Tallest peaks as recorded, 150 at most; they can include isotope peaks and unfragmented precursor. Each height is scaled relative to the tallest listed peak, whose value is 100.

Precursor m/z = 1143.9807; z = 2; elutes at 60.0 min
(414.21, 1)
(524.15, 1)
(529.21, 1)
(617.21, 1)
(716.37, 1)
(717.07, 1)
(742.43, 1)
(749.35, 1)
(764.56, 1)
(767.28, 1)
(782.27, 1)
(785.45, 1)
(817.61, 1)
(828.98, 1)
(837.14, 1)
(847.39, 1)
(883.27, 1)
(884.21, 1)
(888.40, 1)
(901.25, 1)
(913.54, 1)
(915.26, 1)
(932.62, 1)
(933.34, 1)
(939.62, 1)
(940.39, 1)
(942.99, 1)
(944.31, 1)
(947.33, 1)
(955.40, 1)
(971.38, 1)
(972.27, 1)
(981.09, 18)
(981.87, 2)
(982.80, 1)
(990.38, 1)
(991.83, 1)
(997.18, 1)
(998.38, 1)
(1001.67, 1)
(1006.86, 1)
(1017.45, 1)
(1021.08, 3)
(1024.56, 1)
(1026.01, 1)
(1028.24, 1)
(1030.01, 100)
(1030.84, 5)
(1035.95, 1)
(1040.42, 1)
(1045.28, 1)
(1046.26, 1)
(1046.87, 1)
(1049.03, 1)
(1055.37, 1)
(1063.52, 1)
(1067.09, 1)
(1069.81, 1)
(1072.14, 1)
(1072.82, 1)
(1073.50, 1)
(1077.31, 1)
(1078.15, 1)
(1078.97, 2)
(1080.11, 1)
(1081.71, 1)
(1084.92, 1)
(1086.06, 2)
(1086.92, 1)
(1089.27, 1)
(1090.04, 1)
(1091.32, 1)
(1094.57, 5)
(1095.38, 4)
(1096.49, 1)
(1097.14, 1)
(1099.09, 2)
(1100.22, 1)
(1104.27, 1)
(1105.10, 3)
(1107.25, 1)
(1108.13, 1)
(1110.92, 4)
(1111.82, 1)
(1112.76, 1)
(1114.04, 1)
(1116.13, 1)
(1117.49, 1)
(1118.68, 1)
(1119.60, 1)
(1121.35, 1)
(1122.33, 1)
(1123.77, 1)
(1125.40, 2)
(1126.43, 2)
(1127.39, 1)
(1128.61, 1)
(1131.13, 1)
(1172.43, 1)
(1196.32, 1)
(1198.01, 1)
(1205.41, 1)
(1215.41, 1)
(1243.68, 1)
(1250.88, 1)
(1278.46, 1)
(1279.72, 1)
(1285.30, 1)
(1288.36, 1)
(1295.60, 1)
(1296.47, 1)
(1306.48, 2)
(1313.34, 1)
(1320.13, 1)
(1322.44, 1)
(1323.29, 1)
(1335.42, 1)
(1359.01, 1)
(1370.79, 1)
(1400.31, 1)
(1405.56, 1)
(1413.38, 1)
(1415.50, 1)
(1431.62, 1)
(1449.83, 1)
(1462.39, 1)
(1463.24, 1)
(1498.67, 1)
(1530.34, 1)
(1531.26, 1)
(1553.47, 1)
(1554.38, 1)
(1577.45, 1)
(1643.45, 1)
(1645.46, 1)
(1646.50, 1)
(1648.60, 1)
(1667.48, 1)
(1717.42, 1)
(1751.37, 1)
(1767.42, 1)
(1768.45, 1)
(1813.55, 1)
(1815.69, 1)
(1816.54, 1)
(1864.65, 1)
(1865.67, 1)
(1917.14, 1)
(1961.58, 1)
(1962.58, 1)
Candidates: {"EVPPPPVEES(+79.97)EEEDDDGLPK": 0.60, "another sequence or form": 0.40}
Peaks accounted for:
981.09 → y18-H3PO4^2
1021.08 → y18-H2O^2
1030.01 → y18^2

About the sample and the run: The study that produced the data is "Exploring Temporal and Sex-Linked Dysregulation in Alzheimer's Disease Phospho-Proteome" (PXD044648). The sample was taken from Mus musculus. Conditions of this sample: material: hippocampus; time: 9 months of age; extract: TiO2-enriched phosphopeptides. The proteins underwent trypsin digestion. Fragment spectra were generated by CID and measured on LTQ Orbitrap Elite. Fragments were measured at unit resolution, so match them within 0.5 m/z.